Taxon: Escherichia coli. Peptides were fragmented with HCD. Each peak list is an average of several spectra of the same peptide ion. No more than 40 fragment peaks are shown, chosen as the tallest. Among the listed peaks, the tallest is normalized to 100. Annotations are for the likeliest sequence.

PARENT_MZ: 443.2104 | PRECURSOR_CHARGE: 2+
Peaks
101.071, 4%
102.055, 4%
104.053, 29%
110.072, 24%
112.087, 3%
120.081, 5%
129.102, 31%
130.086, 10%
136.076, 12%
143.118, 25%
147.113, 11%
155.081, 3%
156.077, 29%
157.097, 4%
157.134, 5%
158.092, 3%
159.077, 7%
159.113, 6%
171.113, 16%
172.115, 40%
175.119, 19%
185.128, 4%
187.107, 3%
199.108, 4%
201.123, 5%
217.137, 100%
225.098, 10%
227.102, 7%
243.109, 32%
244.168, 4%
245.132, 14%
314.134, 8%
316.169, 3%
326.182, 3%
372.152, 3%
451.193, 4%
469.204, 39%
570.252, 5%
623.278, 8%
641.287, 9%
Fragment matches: 102.055: imm(E), 104.053: imm(M), 110.072: imm(H), 156.077: y1, 157.134: internal-IA-28, 171.113: internal-TP-28, 185.128: internal-IA, 199.108: internal-TP, 217.137: a2, 225.098: y2-18, 227.102: internal-PE, 243.109: y2, 245.132: b2, 314.134: internal-PES, 316.169: b3, 372.152: y3, 451.193: y4-18, 469.204: y4, 570.252: y5, 623.278: y6-18, 641.287: y6
Rank 1: MIATPESH
Confidence: 0.99
Mods: none
Monoisotopic mass: 884.4062 Da
Protein: Dipeptide and tripeptide permease B (dtpB, P36837)
Residues: 482-489
Organism: Escherichia coli
Order not shown by the fragments: M1-I2